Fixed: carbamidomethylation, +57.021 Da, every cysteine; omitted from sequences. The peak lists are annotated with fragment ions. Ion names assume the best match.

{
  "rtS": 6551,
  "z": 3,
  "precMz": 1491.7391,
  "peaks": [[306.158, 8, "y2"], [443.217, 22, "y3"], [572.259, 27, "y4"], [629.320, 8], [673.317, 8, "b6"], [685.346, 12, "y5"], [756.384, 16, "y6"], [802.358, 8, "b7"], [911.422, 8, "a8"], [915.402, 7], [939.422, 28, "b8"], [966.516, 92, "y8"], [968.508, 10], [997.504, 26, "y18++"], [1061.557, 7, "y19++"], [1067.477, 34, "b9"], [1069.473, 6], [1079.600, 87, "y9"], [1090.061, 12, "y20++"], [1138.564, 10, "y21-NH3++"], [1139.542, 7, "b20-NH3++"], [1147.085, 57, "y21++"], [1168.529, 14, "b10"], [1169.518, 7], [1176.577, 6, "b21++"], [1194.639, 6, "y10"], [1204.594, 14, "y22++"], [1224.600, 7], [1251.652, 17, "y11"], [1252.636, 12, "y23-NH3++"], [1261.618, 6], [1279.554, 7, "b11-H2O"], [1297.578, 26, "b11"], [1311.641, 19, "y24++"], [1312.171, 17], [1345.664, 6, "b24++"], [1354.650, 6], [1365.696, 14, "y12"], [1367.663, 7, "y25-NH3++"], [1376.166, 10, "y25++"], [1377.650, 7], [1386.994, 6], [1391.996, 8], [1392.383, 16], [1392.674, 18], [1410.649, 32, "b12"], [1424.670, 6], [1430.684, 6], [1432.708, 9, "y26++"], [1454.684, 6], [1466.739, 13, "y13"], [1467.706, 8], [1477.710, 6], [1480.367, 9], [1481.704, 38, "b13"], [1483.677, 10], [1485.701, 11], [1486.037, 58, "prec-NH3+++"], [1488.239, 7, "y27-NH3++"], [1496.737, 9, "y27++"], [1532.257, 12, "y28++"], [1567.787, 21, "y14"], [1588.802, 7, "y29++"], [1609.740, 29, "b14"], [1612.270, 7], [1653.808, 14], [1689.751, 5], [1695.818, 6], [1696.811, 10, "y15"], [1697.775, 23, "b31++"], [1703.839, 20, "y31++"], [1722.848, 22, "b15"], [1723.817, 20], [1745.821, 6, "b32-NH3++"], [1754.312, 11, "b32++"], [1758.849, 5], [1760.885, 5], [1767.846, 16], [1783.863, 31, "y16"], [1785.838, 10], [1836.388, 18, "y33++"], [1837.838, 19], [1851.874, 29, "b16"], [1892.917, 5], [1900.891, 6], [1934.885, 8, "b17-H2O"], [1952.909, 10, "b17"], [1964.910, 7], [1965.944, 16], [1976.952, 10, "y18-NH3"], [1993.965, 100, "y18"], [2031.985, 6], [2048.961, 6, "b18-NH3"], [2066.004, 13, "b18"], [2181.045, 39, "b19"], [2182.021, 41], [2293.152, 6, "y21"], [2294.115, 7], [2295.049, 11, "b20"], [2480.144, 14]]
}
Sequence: LADLMEEHQTELAQLETLDNGKPISETTNGDIPLAIEHMR
Estimated confidence: secure
Modified residues: none | Theoretical neutral mass: 4472.1839 Da | Precursor mass error: +2.6 ppm | Cleavages seen: 31 of 39 | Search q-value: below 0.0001 | Protein: Aldehyde dehydrogenase (BATR1942_08325, A0ABM5LXD2) | Location: 90-129 | Taxon: Bacillus atrophaeus

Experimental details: The specimen is from Bacillus atrophaeus ATCC 9372. Digestion protease: trypsin. Analysis was carried out on Q Exactive HF.